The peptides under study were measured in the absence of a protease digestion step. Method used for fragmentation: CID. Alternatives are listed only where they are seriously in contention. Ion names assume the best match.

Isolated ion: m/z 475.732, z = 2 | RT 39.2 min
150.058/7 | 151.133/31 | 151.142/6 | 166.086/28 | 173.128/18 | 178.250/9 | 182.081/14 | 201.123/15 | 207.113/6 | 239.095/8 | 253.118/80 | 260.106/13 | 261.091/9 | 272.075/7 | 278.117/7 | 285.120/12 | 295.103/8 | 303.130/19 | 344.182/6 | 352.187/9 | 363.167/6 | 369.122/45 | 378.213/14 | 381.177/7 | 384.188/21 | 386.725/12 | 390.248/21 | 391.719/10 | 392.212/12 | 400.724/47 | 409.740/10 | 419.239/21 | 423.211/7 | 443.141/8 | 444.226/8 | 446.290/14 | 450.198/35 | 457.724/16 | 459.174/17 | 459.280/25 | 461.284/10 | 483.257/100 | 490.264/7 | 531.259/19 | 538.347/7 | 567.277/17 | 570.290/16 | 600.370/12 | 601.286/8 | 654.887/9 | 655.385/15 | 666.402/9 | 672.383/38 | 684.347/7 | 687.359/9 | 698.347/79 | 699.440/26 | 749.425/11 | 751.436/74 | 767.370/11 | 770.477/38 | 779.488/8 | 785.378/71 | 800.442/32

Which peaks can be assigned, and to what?
166.086 y1
253.118 y2
381.177 y4
567.277 y6
384.188 b4
483.257 b5
570.290 b6
698.347 b8
785.378 b9
363.167 y4-18
450.198 y5-18
767.370 b9-18
303.130 int. SGAS

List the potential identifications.
SPAQVSGASF
Confidence: near certain, 99%
Another precursor seems to contribute: LPHAPGVQM [z=2] - y1 150.058, y2 278.117, b4 419.239, y5 531.259, b7 672.383, b8 800.442